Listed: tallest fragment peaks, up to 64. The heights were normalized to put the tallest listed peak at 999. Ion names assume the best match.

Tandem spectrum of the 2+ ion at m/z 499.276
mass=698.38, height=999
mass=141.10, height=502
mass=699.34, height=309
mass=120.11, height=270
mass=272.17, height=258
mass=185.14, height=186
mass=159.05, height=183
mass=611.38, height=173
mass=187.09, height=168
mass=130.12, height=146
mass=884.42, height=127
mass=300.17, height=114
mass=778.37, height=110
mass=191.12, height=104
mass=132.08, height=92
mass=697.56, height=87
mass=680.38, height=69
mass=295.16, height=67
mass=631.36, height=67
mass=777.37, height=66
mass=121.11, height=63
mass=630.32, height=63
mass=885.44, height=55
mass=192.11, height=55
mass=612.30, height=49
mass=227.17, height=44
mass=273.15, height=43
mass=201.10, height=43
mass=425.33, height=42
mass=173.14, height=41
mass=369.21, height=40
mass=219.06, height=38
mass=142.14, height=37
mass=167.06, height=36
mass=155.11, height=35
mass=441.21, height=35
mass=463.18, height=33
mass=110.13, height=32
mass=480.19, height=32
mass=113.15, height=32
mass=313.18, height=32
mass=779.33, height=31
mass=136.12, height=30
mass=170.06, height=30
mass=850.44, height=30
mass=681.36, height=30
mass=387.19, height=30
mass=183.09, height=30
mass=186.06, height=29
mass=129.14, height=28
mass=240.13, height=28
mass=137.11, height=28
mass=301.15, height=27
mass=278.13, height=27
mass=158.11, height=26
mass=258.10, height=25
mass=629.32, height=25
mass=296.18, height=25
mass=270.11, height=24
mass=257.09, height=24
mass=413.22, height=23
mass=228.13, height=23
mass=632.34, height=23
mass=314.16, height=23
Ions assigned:
y1	185.14
y2	313.18
y3	441.21
y5	611.38
y6	698.38
y7	884.42
b2	300.17
b3	387.19
y1-H2O	167.06
y2-H2O	295.16
y6-H2O	680.38
b3-H2O	369.21
a2	272.17
imm W	159.05
y5 iso1	612.30
y6 iso1	699.34
y7 iso1	885.44
Top candidate: LWSLGQQR(+10.01)
Assignment confidence: very high
Formula: C38[13C]6H70N10[15N]4O12 | Theoretical neutral mass: 996.5380 Da | Explained intensity: 49% | Neutral mass: 996.537 Da

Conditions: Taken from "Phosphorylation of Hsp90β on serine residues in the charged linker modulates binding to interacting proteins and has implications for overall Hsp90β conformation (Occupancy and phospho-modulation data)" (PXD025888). Sample source (organism): Homo sapiens. The spectra were recorded on Orbitrap Fusion. The fragment scans are low resolution (about ±0.5 m/z).